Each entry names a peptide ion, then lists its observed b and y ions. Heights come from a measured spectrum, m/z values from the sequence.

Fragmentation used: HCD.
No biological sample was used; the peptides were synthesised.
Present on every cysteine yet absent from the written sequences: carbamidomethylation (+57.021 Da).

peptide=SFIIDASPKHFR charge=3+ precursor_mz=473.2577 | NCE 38
175.12 : 34 <y1>
230.13 : 4 <y3++>
235.11 : 52 <b2>
294.17 : 5 <y4++>
322.19 : 20 <y2>
342.70 : 49 <y5++>
348.19 : 4 <b3>
386.22 : 29 <y6++>
421.74 : 20 <y7++>
459.25 : 48 <y3>
479.25 : 41 <y8++>
535.79 : 36 <y9++>
587.34 : 20 <y4>
592.33 : 10 <y10++>
684.39 : 100 <y5>
771.43 : 38 <y6>
842.46 : 47 <y7>
957.49 : 89 <y8>
959.52 : 7 <b9>
1070.57 : 13 <y9>

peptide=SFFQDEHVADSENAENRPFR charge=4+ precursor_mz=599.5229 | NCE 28
175.12 : 2 <y1>
235.11 : 16 <b2>
345.20 : 3 <y5++>
502.26 : 5 <y8++>
547.93 : 4 <y14+++>
566.78 : 2 <y9++>
590.94 : 5 <y15+++>
610.29 : 10 <y10++>
629.29 : 11 <y16+++>
667.81 : 6 <y11++>
671.97 : 16 <y17+++>
703.33 : 22 <y12++>
720.99 : 100 <y18+++>
752.86 : 13 <y13++>
770.02 : 4 <y19+++>
821.39 : 9 <y14++>
885.91 : 3 <y15++>
943.42 : 13 <y16++>

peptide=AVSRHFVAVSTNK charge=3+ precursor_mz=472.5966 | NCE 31
147.11 : 17 <y1>
171.11 : 19 <b2>
258.14 : 4 <b3>
261.16 : 27 <y2>
274.66 : 2 <y5++>
276.16 : 27 <b5++>
349.69 : 98 <b6++>
362.20 : 18 <y3>
399.22 : 73 <b7++>
414.25 : 15 <b4>
434.74 : 81 <b8++>
449.24 : 63 <y4>
484.28 : 21 <b9++>
501.77 : 2 <y9++>
527.79 : 8 <b10++>
548.30 : 37 <y5>
551.30 : 100 <b5>
578.32 : 2 <b11++>
579.82 : 3 <y10++>
619.34 : 93 <y6>
623.34 : 66 <y11++>
635.34 : 2 <b12++>
672.87 : 11 <y12++>
698.37 : 41 <b6>
718.41 : 22 <y7>
797.44 : 17 <b7>
865.48 : 4 <y8>
868.48 : 12 <b8>
967.55 : 4 <b9>
1002.54 : 1 <y9>

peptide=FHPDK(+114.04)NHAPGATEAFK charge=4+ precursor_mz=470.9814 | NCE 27
147.11 : 17 <y1>
183.11 : 2 <y3++>
285.13 : 100 <b2>
294.18 : 12 <y2>
298.16 : 14 <y5++>
365.22 : 34 <y3>
410.71 : 11 <y8++>
429.54 : 3 <b11+++>
463.22 : 2 <b12+++>
494.26 : 39 <y4>
495.73 : 4 <b7++>
531.25 : 15 <b8++>
532.93 : 4 <y14+++>
595.31 : 23 <y5>
608.29 : 17 <b10++>
643.80 : 24 <b11++>
694.33 : 8 <b12++>
723.37 : 9 <y7>
750.37 : 3 <y13++>
820.42 : 14 <y8>
1061.49 : 5 <b8>

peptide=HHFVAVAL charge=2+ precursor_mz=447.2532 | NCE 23
132.10 : 40 <y1>
203.14 : 66 <y2>
261.13 : 2 <b4++>
275.13 : 10 <b2>
296.65 : 15 <b5++>
302.21 : 4 <y3>
346.19 : 32 <b6++>
381.71 : 31 <b7++>
422.19 : 4 <b3>
521.26 : 11 <b4>
592.30 : 69 <b5>
691.37 : 100 <b6>
762.40 : 48 <b7>

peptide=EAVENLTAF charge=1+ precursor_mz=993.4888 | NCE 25
201.09 : 9 <b2>
300.16 : 12 <b3>
338.17 : 9 <y3>
429.20 : 10 <b4>
451.26 : 8 <y4>
543.24 : 41 <b5>
565.30 : 14 <y5>
656.33 : 100 <b6>
694.34 : 13 <y6>
757.37 : 63 <b7>
828.41 : 57 <b8>

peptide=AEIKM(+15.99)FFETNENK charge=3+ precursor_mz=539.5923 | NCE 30
147.11 : 9 <y1>
201.09 : 65 <b2>
261.16 : 34 <y2>
295.15 : 5 <b5++>
303.15 : 6 <y5++>
314.17 : 7 <b3>
368.69 : 5 <b6++>
390.20 : 10 <y3>
441.20 : 1 <y7++>
442.27 : 6 <b4>
504.24 : 27 <y4>
506.74 : 1 <b8++>
588.26 : 10 <y9++>
589.30 : 18 <b5>
605.29 : 92 <y5>
652.30 : 33 <y10++>
678.81 : 1 <b11++>
708.85 : 44 <y11++>
734.33 : 100 <y6>
736.37 : 65 <b6>
773.37 : 10 <y12++>
881.40 : 19 <y7>
883.44 : 12 <b7>
1012.48 : 3 <b8>
1028.47 : 17 <y8>
1175.50 : 15 <y9>

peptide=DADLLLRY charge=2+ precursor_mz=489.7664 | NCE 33
182.08 : 28 <y1>
187.07 : 52 <b2>
302.10 : 74 <b3>
338.18 : 18 <y2>
415.18 : 13 <b4>
451.27 : 66 <y3>
528.27 : 4 <b5>
564.35 : 100 <y4>
677.43 : 60 <y5>
792.46 : 97 <y6>
797.45 : 7 <b7>

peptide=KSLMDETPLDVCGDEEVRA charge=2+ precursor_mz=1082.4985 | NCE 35
216.13 : 11 <b2>
246.16 : 10 <y2>
329.22 : 16 <b3>
345.22 : 39 <y3>
460.26 : 16 <b4>
474.27 : 14 <y4>
575.29 : 24 <b5>
603.31 : 58 <y5>
680.31 : 6 <y12++>
704.33 : 13 <b6>
718.34 : 6 <y6>
775.36 : 28 <y7>
805.38 : 22 <b7>
935.39 : 33 <y8>
1034.46 : 83 <y9>
1130.54 : 10 <b10>
1149.48 : 26 <y10>
1262.57 : 7 <y11>
1359.62 : 100 <y12>
1460.67 : 13 <y13>

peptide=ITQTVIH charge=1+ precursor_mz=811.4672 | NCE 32
156.08 : 85 <y1>
269.16 : 100 <y2>
343.20 : 16 <b3>
368.23 : 17 <y3>
444.25 : 50 <b4>
469.28 : 18 <y4>
543.31 : 35 <b5>
656.40 : 13 <b6>
698.38 : 10 <y6>

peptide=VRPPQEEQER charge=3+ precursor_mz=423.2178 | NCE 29
175.12 : 27 <y1>
225.64 : 3 <b4++>
256.18 : 64 <b2>
289.67 : 12 <b5++>
304.16 : 16 <y2>
353.23 : 65 <b3>
354.20 : 4 <b6++>
432.22 : 55 <y3>
458.21 : 12 <y7++>
506.74 : 26 <y8++>
561.26 : 64 <y4>
578.34 : 22 <b5>
584.79 : 37 <y9++>
690.31 : 100 <y5>
707.38 : 14 <b6>
818.36 : 9 <y6>
915.42 : 8 <y7>

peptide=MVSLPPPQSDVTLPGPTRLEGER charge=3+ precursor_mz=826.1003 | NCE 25
231.12 : 11 <b2>
318.15 : 13 <b3>
431.23 : 5 <b4>
528.29 : 1 <b5>
926.48 : 3 <y17++>
975.01 : 15 <y18++>
1014.53 : 1 <y9>
1023.53 : 100 <y19++>
1080.08 : 2 <y20++>
1123.59 : 17 <y21++>

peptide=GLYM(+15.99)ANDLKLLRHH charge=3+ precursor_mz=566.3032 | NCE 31
156.08 : 57 <y1>
171.11 : 26 <b2>
293.14 : 7 <y2>
334.18 : 18 <b3>
338.21 : 4 <y5++>
402.25 : 6 <y6++>
449.24 : 12 <y3>
458.80 : 33 <y7++>
481.21 : 4 <b4>
516.31 : 5 <y8++>
562.32 : 17 <y4>
573.33 : 22 <y9++>
608.85 : 97 <y10++>
675.40 : 24 <y5>
682.37 : 85 <y11++>
763.90 : 100 <y12++>
771.42 : 3 <b13++>
803.50 : 8 <y6>
916.58 : 6 <y7>
1031.61 : 2 <y8>
1145.65 : 2 <y9>
1216.69 : 2 <y10>